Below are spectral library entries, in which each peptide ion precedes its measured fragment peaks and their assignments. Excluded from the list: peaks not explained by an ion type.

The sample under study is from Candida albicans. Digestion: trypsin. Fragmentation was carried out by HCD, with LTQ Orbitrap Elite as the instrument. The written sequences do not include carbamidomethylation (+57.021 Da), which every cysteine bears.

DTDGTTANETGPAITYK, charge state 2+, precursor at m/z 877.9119
129.103  528 [y1-H2O]; 130.087  311 [y1-NH3];
136.077  235 [Imm-Y]; 147.114  672 [y1];
189.088  306 [a2]; 199.073  422 [b2-H2O];
217.083  401 [b2]; 244.094  187 [internal NE];
256.094  243 [internal TDG-H2O]; 274.104  196 [internal TDG];
310.179  461 [y2]; 314.100  192 [b3-H2O];
411.226  999 [y3]; 472.169  255 [b5-H2O];
524.312  216 [y4]; 573.218  241 [b6-H2O];
692.403  371 [y6]; 749.428  637 [y7];
850.473  681 [y8]; 979.523  298 [y9];
1093.560  668 [y10]; 1164.603  447 [y11];
1265.644  439 [y12]
ID confidence: 99%

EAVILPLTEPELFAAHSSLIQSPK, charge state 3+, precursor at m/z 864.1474
120.082  328 [Imm-F]; 129.103  158 [y1-H2O];
147.114  134 [y1]; 173.093  183 [a2];
183.150  420 [internal LP-CO]; 201.088  800 [b2];
211.145  308 [internal LP]; 221.130  180 [y4-H2O++];
227.104  130 [internal EP]; 243.135  123 [internal EL];
244.167  255 [y2]; 282.146  206 [b3-H2O];
294.183  181 [internal PLT-H2O]; 300.157  999 [b3];
312.193  196 [internal PLT]; 314.173  162 [y3-NH3];
331.200  149 [y3]; 385.247  174 [a4];
395.232  143 [b4-H2O]; 413.243  458 [b4];
441.238  283 [internal PLTE]; 459.260  121 [y4];
812.943  308 [y15++]; 859.488  150 [y8];
927.994  130 [y17++]; 928.492  164 [y17++ 13C];
996.557  170 [y9]; 1033.062  418 [y19++];
1067.590  125 [y10]; 1138.627  160 [y11];
1285.701  159 [y12]; 1624.881  326 [y15]
ID confidence: 99%

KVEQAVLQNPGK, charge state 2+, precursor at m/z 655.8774
101.072  71 [Imm-Q]; 101.108  89 [a1];
129.103  999 [y1-H2O]; 130.087  138 [y1-NH3];
147.114  282 [y1]; 204.136  167 [y2];
228.172  74 [b2]; 283.178  71 [y3-H2O];
301.189  735 [y3]; 398.205  93 [y4-NH3];
415.233  201 [y4]; 428.216  87 [internal VEQA];
543.294  97 [y5]; 556.310  65 [b5];
755.447  95 [y7]; 826.485  103 [y8];
896.525  69 [b8]; 1010.569  74 [b9];
1083.585  176 [y10]
ID confidence: 99%

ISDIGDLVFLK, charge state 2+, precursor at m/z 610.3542
120.082  692 [Imm-F]; 129.103  301 [y1-H2O];
130.087  255 [y1-NH3]; 147.114  535 [y1];
173.130  674 [a2]; 183.114  153 [b2-H2O];
201.125  999 [b2]; 203.068  93 [internal SD];
229.120  245 [internal DI]; 233.166  156 [internal FL-CO];
260.199  267 [y2]; 261.161  158 [internal FL];
286.141  392 [internal DIG]; 298.142  369 [b3-H2O];
316.152  642 [b3]; 385.211  242 [internal GDLV];
401.170  137 [internal DIGD]; 407.268  652 [y3];
506.337  196 [y4]; 601.286  127 [b6];
619.423  157 [y5]; 791.470  590 [y7];
904.558  195 [y8]; 1019.584  253 [y9];
1106.618  448 [y10]
ID confidence: 99%